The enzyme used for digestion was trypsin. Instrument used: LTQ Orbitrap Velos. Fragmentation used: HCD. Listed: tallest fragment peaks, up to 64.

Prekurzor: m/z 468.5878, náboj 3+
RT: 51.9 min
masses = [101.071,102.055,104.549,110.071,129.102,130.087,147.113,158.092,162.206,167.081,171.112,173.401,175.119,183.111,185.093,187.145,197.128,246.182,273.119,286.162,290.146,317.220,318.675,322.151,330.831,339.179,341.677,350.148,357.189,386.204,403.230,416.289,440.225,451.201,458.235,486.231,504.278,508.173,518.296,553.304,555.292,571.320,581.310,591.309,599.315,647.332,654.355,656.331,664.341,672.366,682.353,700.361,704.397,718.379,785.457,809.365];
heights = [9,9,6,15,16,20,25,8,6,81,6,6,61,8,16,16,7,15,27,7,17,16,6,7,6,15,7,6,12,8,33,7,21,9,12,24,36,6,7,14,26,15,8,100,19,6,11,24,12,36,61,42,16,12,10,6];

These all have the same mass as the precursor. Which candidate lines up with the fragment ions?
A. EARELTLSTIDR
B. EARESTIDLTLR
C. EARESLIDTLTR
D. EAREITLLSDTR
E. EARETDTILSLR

A; EARELTLSTIDR. Matched fragment ions of the b and y series: 10 for A, 3 for B, 3 for C, 8 for D and 3 for E.

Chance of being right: 99%
Annotated peaks: 175.119 (y1), 290.146 (y2), 403.230 (y3), 504.278 (y4), 591.309 (y5), 704.397 (y6), 357.189 (b3), 486.231 (b4), 599.315 (b5), 700.361 (b6), 158.092 (y1-NH3), 273.119 (y2-NH3), 386.204 (y3-NH3), 339.179 (b3-H2O), 581.310 (b5-H2O), 682.353 (b6-H2O), 341.677 (b6-H2O^2+), 102.055 (a1), 458.235 (a4), 571.320 (a5), 672.366 (a6)